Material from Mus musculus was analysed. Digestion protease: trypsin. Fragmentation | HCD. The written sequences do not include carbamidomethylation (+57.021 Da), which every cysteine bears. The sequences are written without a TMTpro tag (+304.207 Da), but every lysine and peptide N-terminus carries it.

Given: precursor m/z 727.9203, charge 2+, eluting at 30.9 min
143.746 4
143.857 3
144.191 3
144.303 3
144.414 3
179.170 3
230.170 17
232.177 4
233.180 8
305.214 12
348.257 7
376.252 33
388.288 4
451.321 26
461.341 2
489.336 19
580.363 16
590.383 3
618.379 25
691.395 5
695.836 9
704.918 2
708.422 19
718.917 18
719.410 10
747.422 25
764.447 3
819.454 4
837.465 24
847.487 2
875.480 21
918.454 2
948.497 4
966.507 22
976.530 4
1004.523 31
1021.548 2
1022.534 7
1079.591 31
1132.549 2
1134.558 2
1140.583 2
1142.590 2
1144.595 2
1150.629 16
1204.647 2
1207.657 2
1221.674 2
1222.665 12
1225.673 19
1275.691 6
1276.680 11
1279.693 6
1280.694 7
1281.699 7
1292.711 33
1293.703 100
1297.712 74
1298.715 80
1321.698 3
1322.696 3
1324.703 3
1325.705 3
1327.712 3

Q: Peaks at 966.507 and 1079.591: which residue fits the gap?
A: The spacing of 113.084 matches leucine or isoleucine (L/I), whose residue mass is 113.084.

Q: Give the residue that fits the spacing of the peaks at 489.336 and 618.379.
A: Gap: 129.043 | Match: glutamate (E) | Residue mass: 129.043

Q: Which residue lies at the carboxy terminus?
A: Lysine (K)

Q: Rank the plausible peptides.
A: ALEEQEK (very high, 99%)

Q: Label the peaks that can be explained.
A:
376.25: b1
1079.59: y6
1004.52: b6
451.32: y1
747.42: b4
618.38: b3
837.47: y4
966.51: y5
875.48: b5
708.42: y3
489.34: b2
718.92: precursor-H2O++
580.36: y2
305.21: intact tag
719.41: precursor-NH3++
348.26: a1
691.40: y3-NH3
976.53: a6
819.45: y4-H2O
948.50: y5-H2O
590.38: a3
847.49: a5
461.34: a2

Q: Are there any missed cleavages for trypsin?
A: The peptide contains none.

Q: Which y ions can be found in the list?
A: y1, y2, y3, y4, y5 and y6.

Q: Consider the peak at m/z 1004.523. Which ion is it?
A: mz=1004.523; ion=b6; description=the first 6 residues (ALEEQE), charge 1+